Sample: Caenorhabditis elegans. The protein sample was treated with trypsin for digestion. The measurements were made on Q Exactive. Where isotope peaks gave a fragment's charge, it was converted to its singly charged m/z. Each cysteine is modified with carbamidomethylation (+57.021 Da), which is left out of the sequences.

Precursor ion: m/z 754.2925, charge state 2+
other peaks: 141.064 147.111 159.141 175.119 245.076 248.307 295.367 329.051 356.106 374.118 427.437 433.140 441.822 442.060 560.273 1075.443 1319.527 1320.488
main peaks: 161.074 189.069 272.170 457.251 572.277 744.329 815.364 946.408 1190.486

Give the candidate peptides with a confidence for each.
GMEDEMAGDDGQPR - secure, 99%

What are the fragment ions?
ion	m/z
y1+	175.119
y2+	272.170
y4+	457.251
y5+	572.277
y7+	744.329
y8+	815.364
y9+	946.408
y10+	1075.443
y11+	1190.486
y12+	1319.527
b2+	189.069
b4+	433.140
a2+	161.074
int. ED	245.076
int. EDE-H2O	356.106
int. EDE	374.118

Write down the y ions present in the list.
y1, y2, y4, y5, y7, y8, y9, y10, y11 and y12.

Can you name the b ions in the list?
b2 and b4.

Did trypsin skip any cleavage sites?
Zero missed sites.